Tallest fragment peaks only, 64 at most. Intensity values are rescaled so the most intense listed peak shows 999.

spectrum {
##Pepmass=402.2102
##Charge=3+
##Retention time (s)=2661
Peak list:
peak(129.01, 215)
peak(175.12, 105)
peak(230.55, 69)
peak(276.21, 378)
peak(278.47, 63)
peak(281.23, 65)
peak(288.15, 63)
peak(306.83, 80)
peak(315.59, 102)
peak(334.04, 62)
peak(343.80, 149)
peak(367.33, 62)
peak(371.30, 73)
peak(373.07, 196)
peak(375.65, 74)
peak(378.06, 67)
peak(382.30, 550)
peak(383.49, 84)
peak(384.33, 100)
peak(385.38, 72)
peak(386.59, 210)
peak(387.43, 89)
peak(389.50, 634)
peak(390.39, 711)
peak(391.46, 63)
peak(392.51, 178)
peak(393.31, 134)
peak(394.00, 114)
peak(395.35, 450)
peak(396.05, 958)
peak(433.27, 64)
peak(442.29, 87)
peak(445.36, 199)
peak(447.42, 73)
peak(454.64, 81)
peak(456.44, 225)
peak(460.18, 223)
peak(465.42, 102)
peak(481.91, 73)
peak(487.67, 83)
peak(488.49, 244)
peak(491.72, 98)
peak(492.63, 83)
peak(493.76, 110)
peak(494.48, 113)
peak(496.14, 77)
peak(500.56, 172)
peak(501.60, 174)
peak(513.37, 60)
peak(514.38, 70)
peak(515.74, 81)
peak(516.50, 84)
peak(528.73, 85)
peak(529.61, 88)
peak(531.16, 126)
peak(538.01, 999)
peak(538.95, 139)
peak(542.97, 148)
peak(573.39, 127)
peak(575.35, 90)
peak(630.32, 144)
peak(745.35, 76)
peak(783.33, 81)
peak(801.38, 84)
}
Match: KVGTDEDALTR (confidence 99%)
Modified residues: none; Mass error: -0.6 ppm; Bond coverage: 5 of 10; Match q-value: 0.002; Precursor neutral mass: 1203.609 Da
What each peak is: y1 +R (175.12) | y2 +T (276.21) | y3 +L (389.50) | y5 +DA (575.35) | y5 2+ (288.15) | b6 (630.32) | b7 +D (745.35) | b9 2+ +AL (465.42) | b10 2+ +T (515.74) | y3-H2O (371.30)

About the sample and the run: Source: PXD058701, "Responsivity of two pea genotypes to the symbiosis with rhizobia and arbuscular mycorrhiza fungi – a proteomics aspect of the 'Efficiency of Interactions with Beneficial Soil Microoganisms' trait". Sampled organism(s): Lathyrus oleraceus. Recorded for this sample: strain: k-3358 (low responsive); material: root; treatment: non-inoculated control; time: 4 weeks growth; medium: non-sterile soil. Peptides were generated by digestion with trypsin. Spectra from LTQ Orbitrap, fragmentation method CID. The fragment scans are low resolution (about ±0.5 m/z).